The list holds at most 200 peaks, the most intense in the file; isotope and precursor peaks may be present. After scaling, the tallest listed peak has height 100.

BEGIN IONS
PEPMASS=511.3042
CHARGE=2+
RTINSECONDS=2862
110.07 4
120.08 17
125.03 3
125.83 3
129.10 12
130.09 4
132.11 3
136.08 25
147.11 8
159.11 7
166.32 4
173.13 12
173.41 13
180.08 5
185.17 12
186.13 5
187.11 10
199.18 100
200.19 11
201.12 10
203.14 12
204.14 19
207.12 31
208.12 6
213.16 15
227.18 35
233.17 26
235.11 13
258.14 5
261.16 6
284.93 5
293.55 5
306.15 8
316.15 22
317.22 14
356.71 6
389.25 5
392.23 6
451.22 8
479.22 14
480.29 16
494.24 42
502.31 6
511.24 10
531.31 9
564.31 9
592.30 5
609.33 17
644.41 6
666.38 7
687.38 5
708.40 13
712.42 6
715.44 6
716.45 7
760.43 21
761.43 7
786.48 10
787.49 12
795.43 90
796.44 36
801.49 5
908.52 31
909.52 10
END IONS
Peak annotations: 147.11 y1 +K; 204.14 y2 +G; 317.22 y3 +L; 480.29 y4 +Y; 609.33 y5 +E; 708.40 y6 +V; 795.43 y7 +S; 908.52 y8 +L; 227.18 b2 +IL; 129.10 y1-H2O; 130.09 y1-NH3; 186.13 y2-H2O; 187.11 y2-NH3; 592.30 y5-NH3; 687.38 b6-H2O; 199.18 a2; 502.31 precursor-H2O++; 173.13 int. LS-CO; 201.12 int. LS; 316.15 int. SVE; 479.22 int. SVEY; 136.08 Imm-Y; 200.19 a2 isotope; 796.44 y7 isotope; 909.52 y8 isotope
Proposed sequence: ILSVEYLGK
How sure: 0.99
Mods: none
Matched intensity: 58%
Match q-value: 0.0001
Further peaks fit a co-eluting peptide: AYAALAALEK, 2+, precursor 510.80. Ions: 235.11 b2; 306.15 b3; 644.41 y6; 715.44 y7; 786.48 y8

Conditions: Peptides were produced with trypsin as the protease. Run on Orbitrap Fusion, fragmented with HCD.